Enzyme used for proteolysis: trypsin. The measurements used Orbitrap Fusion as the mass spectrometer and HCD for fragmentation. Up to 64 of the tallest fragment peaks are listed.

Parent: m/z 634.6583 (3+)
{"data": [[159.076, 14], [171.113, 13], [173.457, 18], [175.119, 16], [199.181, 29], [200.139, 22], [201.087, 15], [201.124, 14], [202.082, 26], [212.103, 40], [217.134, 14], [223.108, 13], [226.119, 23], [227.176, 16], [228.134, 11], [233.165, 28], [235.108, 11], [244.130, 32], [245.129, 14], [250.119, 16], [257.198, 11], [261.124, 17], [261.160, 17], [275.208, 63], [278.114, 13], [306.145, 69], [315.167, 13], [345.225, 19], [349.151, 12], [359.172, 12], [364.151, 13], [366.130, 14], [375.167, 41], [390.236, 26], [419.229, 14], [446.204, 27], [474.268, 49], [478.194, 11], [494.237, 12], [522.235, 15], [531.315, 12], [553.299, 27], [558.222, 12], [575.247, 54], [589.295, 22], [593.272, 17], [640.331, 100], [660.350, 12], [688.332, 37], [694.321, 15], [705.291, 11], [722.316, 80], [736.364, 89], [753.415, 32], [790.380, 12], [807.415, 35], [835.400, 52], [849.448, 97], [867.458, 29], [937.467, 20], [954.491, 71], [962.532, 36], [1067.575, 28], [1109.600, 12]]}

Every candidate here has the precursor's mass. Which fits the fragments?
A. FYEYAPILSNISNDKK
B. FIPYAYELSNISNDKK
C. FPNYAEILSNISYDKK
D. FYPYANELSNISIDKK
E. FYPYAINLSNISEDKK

Which one? C, FPNYAEILSNISYDKK. b and y ions matched to peaks: 2 for A, 3 for B, 14 for C, 2 for D and 2 for E.

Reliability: 0.98
What each peak is:
  199.181 int(IL-CO)
  200.139 int(NI-CO)
  201.087 int(AE)
  201.124 int(LS)
  202.082 int(SN)
  212.103 int(PN)
  217.134 a2
  227.176 int(IL)
  228.134 int(NI)
  235.108 int(YA)
  244.130 int(DK)
  245.129 b2
  250.119 int(NY-CO)
  257.198 y2-H2O
  275.208 y2
  278.114 int(NY)
  315.167 int(LSN)
  349.151 int(NYA)
  359.172 b3
  364.151 int(YAE)
  366.130 int(SYD)
  375.167 int(PNY)
  390.236 y3
  446.204 int(PNYA)
  478.194 int(NYAE)
  494.237 a4
  522.235 b4
  553.299 y4
  575.247 int(PNYAE)
  593.272 b5
  640.331 y5
  688.332 int(PNYAEI)
  694.321 a6
  705.291 b6-NH3
  722.316 b6
  753.415 y6
  835.400 b7
  849.448 y7-H2O
  867.458 y7
  937.467 y8-NH3
  954.491 y8
  1067.575 y9